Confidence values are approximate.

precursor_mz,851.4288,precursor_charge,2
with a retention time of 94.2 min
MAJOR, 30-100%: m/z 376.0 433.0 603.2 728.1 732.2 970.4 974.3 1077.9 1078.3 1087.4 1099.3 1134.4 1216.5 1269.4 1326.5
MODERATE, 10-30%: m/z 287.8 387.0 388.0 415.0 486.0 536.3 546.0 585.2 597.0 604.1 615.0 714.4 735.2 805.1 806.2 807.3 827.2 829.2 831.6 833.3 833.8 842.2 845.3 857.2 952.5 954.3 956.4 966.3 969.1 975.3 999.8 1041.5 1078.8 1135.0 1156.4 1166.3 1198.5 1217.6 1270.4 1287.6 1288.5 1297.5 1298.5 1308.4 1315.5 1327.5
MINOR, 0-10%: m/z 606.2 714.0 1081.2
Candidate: N[Deamidated]GDVVELEIEGLGTQK
Posterior probability: 0.98
Modified residues: deamidation on N1
Share of listed intensity explained: 68%
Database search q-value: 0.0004
From protein: Fumarylacetoacetate hydrolase family protein (HLI17_05090, A0A7Y2W4J2)
Observed mass: 1700.843 Da
Order not shown by the fragments: N1-V4, T14-K16
Fragment matches:
ion	m/z
y6+	603.2
b12+	1269.4
b10+	1099.3
y11+	1216.5
y9+	974.3
b13+	1326.5
y7+	732.2
b9+	970.4
y4+	433.0
y10+	1087.4
b7+	728.1
y3+	376.0
b11+	1156.4
b13+ isotope	1327.5
y12+	1315.5
y9-H2O+	956.4
b4+	387.0
y6-H2O+	585.2
prec-H2O++	842.2
b12+ isotope	1270.4
b6+	615.0
y5+	546.0
b8+	857.2
y9+ isotope	975.3
a8+	829.2
y11+ isotope	1217.6
b5+	486.0
b13-H2O+	1308.4
y6+ isotope	604.1
b6-H2O+	597.0
y8+	845.3

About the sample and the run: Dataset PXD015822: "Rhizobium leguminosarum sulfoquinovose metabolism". Species: Rhizobium cf. leguminosarum. The sample: material: whole cell lysate; treatment: sulfoquinovose. The digesting enzyme was trypsin. The mass spectrometer used was LTQ Orbitrap Elite, with CID as the fragmentation method. Fragment tolerance: 0.5 m/z.